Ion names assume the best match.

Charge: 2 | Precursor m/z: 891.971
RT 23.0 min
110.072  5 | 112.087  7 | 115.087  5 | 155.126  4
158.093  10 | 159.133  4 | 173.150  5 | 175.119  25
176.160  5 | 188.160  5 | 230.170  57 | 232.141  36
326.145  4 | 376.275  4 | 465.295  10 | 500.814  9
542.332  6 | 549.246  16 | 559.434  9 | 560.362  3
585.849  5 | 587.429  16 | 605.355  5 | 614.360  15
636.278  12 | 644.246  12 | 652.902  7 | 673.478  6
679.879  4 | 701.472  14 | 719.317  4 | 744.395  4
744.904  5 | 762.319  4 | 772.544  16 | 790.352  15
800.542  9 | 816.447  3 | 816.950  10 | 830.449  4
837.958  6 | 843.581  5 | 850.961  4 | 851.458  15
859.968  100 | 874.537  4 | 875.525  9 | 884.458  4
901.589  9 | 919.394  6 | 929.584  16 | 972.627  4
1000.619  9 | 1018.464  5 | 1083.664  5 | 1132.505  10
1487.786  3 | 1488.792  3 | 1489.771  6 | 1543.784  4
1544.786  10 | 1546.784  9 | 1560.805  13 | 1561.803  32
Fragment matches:
ion	m/z
y1	175.12
y2	232.14
y5	549.25
y6	636.28
b1	587.43
b2	701.47
b3	800.54
b4	929.58
b5	1000.62
y1-NH3	158.09
y7-CH4SO	719.32
y8-CH4SO	790.35
y9-CH4SO	919.39
y10-CH4SO	1018.46
y11-CH4SO	1132.51
b6-CH4SO	1083.66
b10-CH4SO	1487.79
a1	559.43
a2	673.48
a3	772.54
a4	901.59
a5	972.63
precursor-CH4SO^2	859.97
imm R-NH3	112.09
intact tag	230.17
b10-CH4SO iso1	1488.79
Possible sequences: {"(tmt)-K(tmt)NVEAM(ox)SGMEGR": "high, 99%"}
PTMs: a TMT 6/10/11-plex tag on the N-terminus, a TMT 6/10/11-plex tag on K1 and oxidation on M6 | Molecular formula: C67[13C]8H129N19[15N]2O24S2 | Explained intensity: 61% | Protein: Troponin I, slow skeletal muscle (Tnni1, Q9WUZ5) | Location: 163-174 | Species: Mus musculus | Observed mass: 1781.927 Da | Order not fixed by the main ion series: G8-E10

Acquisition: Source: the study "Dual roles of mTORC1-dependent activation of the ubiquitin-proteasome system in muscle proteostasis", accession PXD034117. Sample organism: Mus musculus. The sample: material: skeletal muscle. Digestion of the proteins employed trypsin. The data come from Q Exactive HF.